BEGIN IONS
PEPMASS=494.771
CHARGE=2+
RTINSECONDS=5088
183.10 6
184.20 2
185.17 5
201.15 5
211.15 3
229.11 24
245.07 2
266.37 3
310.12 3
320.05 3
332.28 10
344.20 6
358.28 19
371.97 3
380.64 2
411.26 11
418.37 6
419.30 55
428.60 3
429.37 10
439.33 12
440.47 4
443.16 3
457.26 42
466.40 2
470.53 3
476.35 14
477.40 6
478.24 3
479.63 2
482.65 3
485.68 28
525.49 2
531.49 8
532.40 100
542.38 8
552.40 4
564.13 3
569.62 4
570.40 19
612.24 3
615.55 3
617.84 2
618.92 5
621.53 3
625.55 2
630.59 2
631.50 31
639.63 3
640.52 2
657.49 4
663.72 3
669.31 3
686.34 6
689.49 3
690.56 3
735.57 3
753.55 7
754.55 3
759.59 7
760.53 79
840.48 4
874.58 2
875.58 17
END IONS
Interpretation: IDEVLSFR(+10.01) (confidence 99%)
Elemental formula: C38[13C]6H71N7[15N]4O14
Explained intensity: 74%
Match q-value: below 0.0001
Source protein: Alkylhydroperoxidase AhpD family protein (NWMN_2371, A0A0H3KIR5)
Species: Staphylococcus aureus
Measured neutral mass: 987.527 Da
Peak assignments: y1 185.17 | a2 201.15 | b2-H2O 211.15 | b2 229.11 | y2 332.28 | b3 358.28 | y3 419.30 | y7-H2O++ or a4 429.37 | b4-H2O 439.33 | b4-H2O iso1 440.47 | b4 457.26 | prec-H2O++ 485.68 | y4 532.40 | a5 542.38 | b5-H2O 552.40 | b5 570.40 | y5 631.50 | b6 657.49 | y6 760.53 | y7 875.58

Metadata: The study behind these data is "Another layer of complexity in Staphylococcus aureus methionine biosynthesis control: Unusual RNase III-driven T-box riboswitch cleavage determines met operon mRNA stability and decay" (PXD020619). Species: Staphylococcus aureus subsp. aureus str. Newman. The protease here was trypsin. Peptide fragmentation: CID. Expect fragment mass errors of up to 0.5 m/z.